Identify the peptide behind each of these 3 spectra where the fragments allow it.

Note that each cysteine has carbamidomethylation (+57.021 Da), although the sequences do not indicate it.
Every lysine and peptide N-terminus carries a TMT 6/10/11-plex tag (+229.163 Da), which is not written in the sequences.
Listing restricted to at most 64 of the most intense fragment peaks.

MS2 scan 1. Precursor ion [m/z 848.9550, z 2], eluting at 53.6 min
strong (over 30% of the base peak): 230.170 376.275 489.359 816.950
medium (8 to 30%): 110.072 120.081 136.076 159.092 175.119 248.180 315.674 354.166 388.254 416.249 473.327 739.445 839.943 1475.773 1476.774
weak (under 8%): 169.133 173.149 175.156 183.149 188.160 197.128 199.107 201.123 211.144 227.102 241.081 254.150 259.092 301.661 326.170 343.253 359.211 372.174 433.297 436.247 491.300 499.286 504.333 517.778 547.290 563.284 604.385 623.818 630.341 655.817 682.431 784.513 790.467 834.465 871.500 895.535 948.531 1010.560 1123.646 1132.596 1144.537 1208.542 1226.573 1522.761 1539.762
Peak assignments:
376.275  y1
489.359  y2
604.385  y3
790.467  y4
948.531  y6
416.249  b1
547.290  b2
1208.542  b7
1132.596  y7-H2O
388.254  a1
839.943  precursor-H2O(2+)
159.092  Imm-W
230.170  cleaved tag
Proposed peptides:
#1 WMW(+15.99)GTWDLK (moderate, 65%)
#2 WM(+15.99)WGTWDLK (very low, 35%)
The peaks do not settle the modification site.

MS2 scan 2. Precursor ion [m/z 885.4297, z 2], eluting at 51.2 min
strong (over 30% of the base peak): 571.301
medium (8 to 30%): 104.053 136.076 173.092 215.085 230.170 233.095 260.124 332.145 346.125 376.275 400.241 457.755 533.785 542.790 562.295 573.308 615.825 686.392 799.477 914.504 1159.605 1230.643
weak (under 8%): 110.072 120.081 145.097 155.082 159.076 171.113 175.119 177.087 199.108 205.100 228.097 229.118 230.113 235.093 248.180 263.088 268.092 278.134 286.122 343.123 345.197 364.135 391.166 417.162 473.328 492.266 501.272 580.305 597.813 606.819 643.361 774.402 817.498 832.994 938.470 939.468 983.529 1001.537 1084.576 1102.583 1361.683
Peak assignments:
177.087  y2
278.134  y3
345.197  b1
573.308  b3
686.392  b4
799.477  b5
914.504  b6
1001.537  b7
1102.583  b8
1159.605  b9
1230.643  b10
1361.683  b11
159.076  y2-H2O
260.124  y3-H2O
391.166  y4-H2O
983.529  b7-H2O
1084.576  b8-H2O
230.113  int. TGA
346.125  int. MMT-H2O
364.135  int. MMT
104.053  Imm-M
230.170  cleaved tag
Proposed peptides:
#1 DLDLIDSTGAMMTAS (very high, 99%)
Cleavages seen: 12 of 14

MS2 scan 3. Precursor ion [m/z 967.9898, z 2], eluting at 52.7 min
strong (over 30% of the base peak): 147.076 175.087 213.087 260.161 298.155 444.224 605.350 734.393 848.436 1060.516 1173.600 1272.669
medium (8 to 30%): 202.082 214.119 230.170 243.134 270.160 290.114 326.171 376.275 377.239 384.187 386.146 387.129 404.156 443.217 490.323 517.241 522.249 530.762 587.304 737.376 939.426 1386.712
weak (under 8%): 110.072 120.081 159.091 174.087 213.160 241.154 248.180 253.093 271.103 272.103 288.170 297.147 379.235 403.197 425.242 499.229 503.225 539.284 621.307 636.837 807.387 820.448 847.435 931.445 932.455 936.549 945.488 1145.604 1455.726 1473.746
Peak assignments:
147.076  y1
260.161  y2
377.239  b1
490.323  b2
605.350  b3
734.393  b4
848.436  b5
945.488  b6
1060.516  b7
1173.600  b8
1272.669  b9
1386.712  b10
1473.746  b11
243.134  y2-NH3
444.224  y3-H2O
1455.726  b11-H2O
1145.604  a8
174.087  int. NS-CO
202.082  int. NS
213.087  int. PD
213.160  int. LV
214.119  int. VN
272.103  int. SW(+15.99)-H2O
290.114  int. SW(+15.99)
326.171  int. PDL
386.146  int. NSW(+15.99)-H2O
403.197  int. SW(+15.99)L
404.156  int. NSW(+15.99)
425.242  int. PDLV
503.225  int. VNSW(+15.99)
517.241  int. NSW(+15.99)L
539.284  int. PDLVN
120.081  Imm-F
159.091  Imm-W
230.170  cleaved tag
Proposed peptides:
#1 FIDENPDLVNSW(+15.99)LQ (high, 90%)
Cleavages seen: 13 of 13

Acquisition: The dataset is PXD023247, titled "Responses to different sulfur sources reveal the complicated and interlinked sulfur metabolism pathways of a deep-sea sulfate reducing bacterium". Origin (species): Oceanidesulfovibrio marinus. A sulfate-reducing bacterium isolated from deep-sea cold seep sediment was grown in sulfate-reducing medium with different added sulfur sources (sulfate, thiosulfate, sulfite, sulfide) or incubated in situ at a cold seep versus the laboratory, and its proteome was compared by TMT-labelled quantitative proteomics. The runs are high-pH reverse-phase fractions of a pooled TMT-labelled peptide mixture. Digest: trypsin. Instrument: Q Exactive Plus, HCD.